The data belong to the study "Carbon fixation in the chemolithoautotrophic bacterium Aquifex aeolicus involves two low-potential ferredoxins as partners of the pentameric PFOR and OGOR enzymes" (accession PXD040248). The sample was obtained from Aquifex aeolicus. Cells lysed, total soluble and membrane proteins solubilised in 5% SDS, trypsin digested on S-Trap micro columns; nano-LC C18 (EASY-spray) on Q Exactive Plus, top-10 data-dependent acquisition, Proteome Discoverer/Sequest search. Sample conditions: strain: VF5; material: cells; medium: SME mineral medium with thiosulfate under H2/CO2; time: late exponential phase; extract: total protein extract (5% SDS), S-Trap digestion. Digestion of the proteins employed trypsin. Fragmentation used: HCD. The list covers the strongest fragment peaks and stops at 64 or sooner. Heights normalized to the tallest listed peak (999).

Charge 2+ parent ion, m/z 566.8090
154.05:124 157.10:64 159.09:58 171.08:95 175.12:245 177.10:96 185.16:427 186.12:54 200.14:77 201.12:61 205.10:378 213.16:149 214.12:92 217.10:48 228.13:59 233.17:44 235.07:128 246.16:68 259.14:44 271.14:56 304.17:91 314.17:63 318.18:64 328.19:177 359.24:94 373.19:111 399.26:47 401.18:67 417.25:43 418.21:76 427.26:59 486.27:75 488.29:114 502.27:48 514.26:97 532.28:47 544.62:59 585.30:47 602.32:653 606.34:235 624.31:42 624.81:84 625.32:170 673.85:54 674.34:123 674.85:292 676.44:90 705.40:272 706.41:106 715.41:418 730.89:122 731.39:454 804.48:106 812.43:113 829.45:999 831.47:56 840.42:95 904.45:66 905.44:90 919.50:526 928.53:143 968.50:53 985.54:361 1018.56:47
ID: FGVNLNELAR (99%)
Modifications: none
Formula: C50H81N15O15
Calculated monoisotopic mass: 1131.6037 Da
Cleavages seen: 8 of 9
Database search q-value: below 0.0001
Protein: Chaperone protein ClpB (clpB, O67588)
Taxon: Aquifex aeolicus
Measured neutral mass: 1131.603 Da
Fragment ions: 157.10: GV internal, 175.12: y1+, 177.10: a2+, 186.12: VN-CO internal, 200.14: NL-CO internal, 205.10: b2+, 214.12: VN internal, 228.13: NL internal, 246.16: y2+, 271.14: GVN internal, 304.17: b3+, 314.17: ELA internal, 359.24: y3+, 401.18: b4-NH3+, 418.21: b4+, 514.26: b5-NH3+, 585.30: y5-NH3+, 602.32: y5+, 715.41: y6+, 812.43: y7-NH3+, 829.45: y7+, 928.53: y8+, 985.54: y9+